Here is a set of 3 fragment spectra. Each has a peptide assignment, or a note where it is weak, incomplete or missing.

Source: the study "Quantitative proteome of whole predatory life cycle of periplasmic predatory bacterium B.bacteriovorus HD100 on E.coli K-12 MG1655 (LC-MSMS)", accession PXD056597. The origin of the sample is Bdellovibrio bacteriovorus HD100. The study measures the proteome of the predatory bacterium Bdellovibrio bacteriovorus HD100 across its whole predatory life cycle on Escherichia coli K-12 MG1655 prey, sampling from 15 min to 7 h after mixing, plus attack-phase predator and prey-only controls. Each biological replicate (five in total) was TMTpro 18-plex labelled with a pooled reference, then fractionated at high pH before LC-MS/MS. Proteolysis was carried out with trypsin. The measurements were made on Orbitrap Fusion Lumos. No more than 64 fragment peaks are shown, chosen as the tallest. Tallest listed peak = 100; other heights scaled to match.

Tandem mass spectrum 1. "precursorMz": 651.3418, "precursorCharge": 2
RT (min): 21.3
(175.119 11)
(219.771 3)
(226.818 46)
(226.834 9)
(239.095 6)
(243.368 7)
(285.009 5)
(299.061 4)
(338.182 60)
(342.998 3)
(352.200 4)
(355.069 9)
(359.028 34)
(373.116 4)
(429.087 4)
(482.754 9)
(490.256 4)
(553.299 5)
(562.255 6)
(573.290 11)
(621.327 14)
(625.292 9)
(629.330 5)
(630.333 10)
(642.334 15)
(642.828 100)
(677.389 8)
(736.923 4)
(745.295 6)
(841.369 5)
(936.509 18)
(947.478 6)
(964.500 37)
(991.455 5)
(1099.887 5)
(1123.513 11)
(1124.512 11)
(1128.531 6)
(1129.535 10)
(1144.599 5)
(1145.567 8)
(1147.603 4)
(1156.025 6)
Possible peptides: {"(tmtpro)-RSETGEYR": 0.80, "another sequence or form": 0.20}
Assigned peaks: 175.119 -> y1; 338.182 -> y2; 625.292 -> y5; 841.369 -> y7; 677.389 -> b3; 964.500 -> b6; 482.754 -> b6 2+; 947.478 -> b6-NH3; 936.509 -> a6; 642.334 -> prec-H2O 2+; 642.828 -> prec-NH3 2+

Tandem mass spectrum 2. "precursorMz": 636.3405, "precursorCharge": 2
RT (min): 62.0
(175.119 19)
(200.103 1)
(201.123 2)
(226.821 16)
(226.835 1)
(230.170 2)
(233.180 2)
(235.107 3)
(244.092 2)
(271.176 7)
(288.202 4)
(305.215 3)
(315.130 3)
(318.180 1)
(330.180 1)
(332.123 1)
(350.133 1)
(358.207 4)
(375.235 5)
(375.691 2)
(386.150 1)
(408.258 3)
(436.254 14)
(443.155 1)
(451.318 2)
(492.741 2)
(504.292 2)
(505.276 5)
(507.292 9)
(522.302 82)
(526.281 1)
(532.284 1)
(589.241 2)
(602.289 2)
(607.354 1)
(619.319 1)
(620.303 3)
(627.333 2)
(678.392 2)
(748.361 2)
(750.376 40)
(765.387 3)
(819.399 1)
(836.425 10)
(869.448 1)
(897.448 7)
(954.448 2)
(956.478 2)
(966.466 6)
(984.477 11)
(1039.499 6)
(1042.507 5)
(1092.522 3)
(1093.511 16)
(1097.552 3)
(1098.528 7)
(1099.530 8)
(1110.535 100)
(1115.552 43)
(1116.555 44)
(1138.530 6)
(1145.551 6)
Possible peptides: {"(tmtpro)-MAQDFSLR": 0.99}
Mods: a TMTpro tag on the N-terminus; Precursor error: -0.0 ppm; Cleavages seen: 6 of 7; Taxon: Bdellovibrio bacteriovorus
Assigned peaks: 175.119 -> y1; 288.202 -> y2; 375.235 -> y3; 522.302 -> y4; 765.387 -> y6; 836.425 -> y7; 436.254 -> b1; 507.292 -> b2; 750.376 -> b4; 897.448 -> b5; 984.477 -> b6; 1097.552 -> b7; 271.176 -> y2-NH3; 358.207 -> y3-NH3; 504.292 -> y4-H2O; 505.276 -> y4-NH3; 619.319 -> y5-H2O; 620.303 -> y5-NH3; 748.361 -> y6-NH3; 819.399 -> y7-NH3; 966.466 -> b6-H2O; 408.258 -> a1; 607.354 -> a3; 869.448 -> a5; 956.478 -> a6; 627.333 -> prec-H2O 2+; 200.103 -> int AQ; 201.123 -> int SL; 235.107 -> int FS; 244.092 -> int QD; 315.130 -> int AQD; 332.123 -> int DFS-H2O; 350.133 -> int DFS; 305.215 -> tag ion

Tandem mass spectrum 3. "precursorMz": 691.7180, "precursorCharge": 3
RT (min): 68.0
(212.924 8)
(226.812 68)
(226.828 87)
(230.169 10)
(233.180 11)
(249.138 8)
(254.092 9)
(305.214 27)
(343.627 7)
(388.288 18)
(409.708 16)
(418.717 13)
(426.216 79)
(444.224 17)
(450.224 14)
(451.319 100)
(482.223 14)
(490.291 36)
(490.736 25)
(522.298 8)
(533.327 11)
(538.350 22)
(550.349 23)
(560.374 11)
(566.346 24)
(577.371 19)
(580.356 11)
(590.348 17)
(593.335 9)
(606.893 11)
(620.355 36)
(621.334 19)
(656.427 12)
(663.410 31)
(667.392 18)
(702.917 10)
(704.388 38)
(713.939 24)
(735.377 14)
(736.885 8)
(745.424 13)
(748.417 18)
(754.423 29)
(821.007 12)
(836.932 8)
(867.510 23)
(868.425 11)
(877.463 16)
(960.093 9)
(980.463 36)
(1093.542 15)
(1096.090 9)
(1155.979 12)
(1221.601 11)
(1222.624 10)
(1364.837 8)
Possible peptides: {"(tmtpro)-VADNM(ox)ELILSTDK(tmtpro)": 0.99}
Mods: a TMTpro tag on the N-terminus, oxidation on M5 and a TMTpro tag on K13; Precursor error: +0.1 ppm; Cleavages seen: 9 of 12; Taxon: Bdellovibrio bacteriovorus
Assigned peaks: 451.319 -> y1; 566.346 -> y2; 667.392 -> y3; 754.423 -> y4; 867.510 -> y5; 590.348 -> b3; 704.388 -> b4; 980.463 -> b6; 1093.542 -> b7; 305.214 -> tag ion